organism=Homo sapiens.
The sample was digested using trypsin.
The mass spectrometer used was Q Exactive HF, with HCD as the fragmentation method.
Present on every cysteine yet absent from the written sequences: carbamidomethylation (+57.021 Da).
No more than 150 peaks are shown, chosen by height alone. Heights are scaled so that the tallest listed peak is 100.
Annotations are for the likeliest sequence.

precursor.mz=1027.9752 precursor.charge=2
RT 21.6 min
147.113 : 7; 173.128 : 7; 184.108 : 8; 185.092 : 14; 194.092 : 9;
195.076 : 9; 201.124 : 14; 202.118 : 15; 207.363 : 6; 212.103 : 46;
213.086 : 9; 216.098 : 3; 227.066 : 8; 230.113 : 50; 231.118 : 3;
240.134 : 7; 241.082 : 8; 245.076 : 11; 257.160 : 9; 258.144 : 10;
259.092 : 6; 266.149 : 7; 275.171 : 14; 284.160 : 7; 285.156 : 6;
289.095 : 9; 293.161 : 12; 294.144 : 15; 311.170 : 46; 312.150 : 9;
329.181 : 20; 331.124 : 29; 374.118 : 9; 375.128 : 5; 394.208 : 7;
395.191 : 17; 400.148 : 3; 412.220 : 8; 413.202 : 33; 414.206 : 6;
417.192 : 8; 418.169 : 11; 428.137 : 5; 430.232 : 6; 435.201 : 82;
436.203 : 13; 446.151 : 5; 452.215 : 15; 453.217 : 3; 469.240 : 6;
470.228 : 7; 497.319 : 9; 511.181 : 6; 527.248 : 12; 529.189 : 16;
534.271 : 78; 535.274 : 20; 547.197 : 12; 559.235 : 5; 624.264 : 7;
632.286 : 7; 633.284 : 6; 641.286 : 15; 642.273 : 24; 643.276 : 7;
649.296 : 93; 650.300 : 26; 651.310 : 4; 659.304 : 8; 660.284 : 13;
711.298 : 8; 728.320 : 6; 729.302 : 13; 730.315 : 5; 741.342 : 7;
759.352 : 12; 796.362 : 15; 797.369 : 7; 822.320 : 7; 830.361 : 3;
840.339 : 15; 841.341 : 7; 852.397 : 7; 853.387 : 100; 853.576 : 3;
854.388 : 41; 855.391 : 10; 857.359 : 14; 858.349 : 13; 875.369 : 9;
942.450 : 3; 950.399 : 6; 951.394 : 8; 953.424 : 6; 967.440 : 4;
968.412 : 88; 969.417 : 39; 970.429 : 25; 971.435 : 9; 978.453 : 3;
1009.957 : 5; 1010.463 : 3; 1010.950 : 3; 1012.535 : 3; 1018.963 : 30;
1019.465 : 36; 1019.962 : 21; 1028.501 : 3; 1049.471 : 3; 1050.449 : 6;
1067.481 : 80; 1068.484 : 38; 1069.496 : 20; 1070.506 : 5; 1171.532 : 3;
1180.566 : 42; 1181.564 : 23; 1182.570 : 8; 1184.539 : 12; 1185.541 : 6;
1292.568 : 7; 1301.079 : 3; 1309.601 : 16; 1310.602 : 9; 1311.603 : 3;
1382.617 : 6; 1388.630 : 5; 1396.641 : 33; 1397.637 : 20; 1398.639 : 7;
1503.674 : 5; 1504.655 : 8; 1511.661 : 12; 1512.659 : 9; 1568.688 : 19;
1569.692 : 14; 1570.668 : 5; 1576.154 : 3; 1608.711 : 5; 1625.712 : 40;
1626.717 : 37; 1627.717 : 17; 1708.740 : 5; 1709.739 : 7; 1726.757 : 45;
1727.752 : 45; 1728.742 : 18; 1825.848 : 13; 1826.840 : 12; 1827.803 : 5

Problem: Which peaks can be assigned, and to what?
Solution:
147.113	y1
275.171	y2
435.201	y3
534.271	y4
649.296	y5
796.362	y6
853.387	y7
968.412	y8
1067.481	y9
1180.566	y10
1309.601	y11
1396.641	y12
1511.661	y13
1568.688	y14
1625.712	y15
1726.757	y16
230.113	b2
329.181	b3
430.232	b4
659.304	b7
875.369	b9
257.160	y2-H2O
258.144	y2-NH3
417.192	y3-H2O
950.399	y8-H2O
951.394	y8-NH3
1049.471	y9-H2O
1050.449	y9-NH3
1708.740	y16-H2O
1709.739	y16-NH3
212.103	b2-H2O
213.086	b2-NH3
311.170	b3-H2O
412.220	b4-H2O
413.202	b4-NH3
469.240	b5-H2O
470.228	b5-NH3
527.248	b6-NH3
641.286	b7-H2O
642.273	b7-NH3
728.320	b8-H2O
729.302	b8-NH3
857.359	b9-H2O
858.349	b9-NH3
1184.539	b12-H2O
1388.630	b14-H2O
1504.655	b15-NH3
202.118	a2
1018.963	precursor-H2O 2+
173.128	internal-TV-CO
201.124	internal-TV
216.098	internal-TGG
289.095	internal-CQ
331.124	internal-TGGD
231.118	b2 13C
414.206	b4-NH3 13C
436.203	y3 13C
535.274	y4 13C
643.276	b7-NH3 13C
650.300	y5 13C
797.369	y6 13C
854.388	y7 13C
855.391	y7 13C2
969.417	y8 13C
1019.465	precursor-H2O 2+ 13C
1019.962	precursor-H2O 2+ 13C2
1068.484	y9 13C
1069.496	y9 13C2
1070.506	y9 13C3
1181.564	y10 13C
1182.570	y10 13C2
1185.541	b12-H2O 13C
1310.602	y11 13C
1311.603	y11 13C2
1397.637	y12 13C
1398.639	y12 13C2
1512.659	y13 13C
1569.692	y14 13C
1626.717	y15 13C
1627.717	y15 13C2
1727.752	y16 13C
1728.742	y16 13C2

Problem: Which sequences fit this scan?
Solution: QTVTGGDSEIVDGFN[Deamidated]VCQK (confidence 99%)

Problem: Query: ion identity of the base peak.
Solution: m/z 853.387 is identified as y7, representing the last 7 residues (GFNVCQK), charge 1+.

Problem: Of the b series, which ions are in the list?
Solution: b2, b3, b4, b7 and b9.

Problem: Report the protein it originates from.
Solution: Gamma-butyrobetaine dioxygenase (BBOX1, O75936), residues 222 to 240.

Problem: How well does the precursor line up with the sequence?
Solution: Expected m/z 1027.9704; deviation +4.7 ppm.